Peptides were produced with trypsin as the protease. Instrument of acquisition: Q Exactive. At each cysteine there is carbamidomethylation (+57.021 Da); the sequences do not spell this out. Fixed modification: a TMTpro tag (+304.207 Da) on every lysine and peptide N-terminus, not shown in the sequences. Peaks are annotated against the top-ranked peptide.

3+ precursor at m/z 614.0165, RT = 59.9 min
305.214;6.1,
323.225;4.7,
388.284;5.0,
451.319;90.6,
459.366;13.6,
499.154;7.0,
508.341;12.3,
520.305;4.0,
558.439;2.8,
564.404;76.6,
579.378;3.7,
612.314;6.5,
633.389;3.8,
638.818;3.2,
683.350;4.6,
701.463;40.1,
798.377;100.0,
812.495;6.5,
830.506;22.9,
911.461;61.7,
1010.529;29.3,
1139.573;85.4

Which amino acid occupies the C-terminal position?
That is lysine (K).

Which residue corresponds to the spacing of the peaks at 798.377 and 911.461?
The gap amounts to 113.084; the matching residue is leucine or isoleucine (L/I) at residue mass 113.084.

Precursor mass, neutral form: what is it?
The expression (m/z − 1.00728) × 3 evaluates to 1839.028 Da.

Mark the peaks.
451.319 → y1
564.404 → y2
701.463 → y3
830.506 → y4
612.314 → b2
683.350 → b3
798.377 → b4
911.461 → b5
1010.529 → b6
1139.573 → b7
638.818 → b8++
812.495 → y4-H2O
305.214 → cleaved tag

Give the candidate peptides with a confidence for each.
FCADLVEHLK (99%)